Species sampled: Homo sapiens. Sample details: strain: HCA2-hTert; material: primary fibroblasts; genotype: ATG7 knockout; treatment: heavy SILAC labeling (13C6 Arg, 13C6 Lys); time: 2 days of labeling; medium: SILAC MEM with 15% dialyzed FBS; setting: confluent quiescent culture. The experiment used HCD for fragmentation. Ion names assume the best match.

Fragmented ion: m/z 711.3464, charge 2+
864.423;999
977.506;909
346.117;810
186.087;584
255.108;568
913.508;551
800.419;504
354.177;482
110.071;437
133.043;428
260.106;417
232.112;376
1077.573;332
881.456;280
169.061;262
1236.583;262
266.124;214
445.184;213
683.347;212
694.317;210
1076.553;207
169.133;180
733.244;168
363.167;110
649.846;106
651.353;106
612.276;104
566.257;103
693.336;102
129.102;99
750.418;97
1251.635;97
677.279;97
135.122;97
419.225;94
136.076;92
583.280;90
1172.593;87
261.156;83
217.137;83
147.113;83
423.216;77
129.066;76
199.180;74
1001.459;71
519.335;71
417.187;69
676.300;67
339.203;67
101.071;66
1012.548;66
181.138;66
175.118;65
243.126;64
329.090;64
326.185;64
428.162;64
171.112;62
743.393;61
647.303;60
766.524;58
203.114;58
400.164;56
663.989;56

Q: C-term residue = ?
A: K (lysine).

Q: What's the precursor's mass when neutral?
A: A neutral mass of 1420.678 Da follows from (m/z − 1.00728) × 2.

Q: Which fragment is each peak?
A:
147.113  y1
261.156  y2
419.225  y4
566.257  y5
694.317  y6
864.423  y8
977.506  y9
186.087  b2
346.117  b3
445.184  b4
129.102  y1-H2O
676.300  y6-H2O
800.419  y8-CH4SO
913.508  y9-CH4SO
169.061  b2-NH3
329.090  b3-NH3
428.162  b4-NH3
101.071  immonium Q
133.043  immonium C(cam)

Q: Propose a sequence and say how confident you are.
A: GQC[Carbamidomethyl]VIGLQM[Oxidation]GTNK, 99%

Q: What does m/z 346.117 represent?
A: Peak m/z 346.117 -> b3: the first 3 residues (GQC), charge 1+.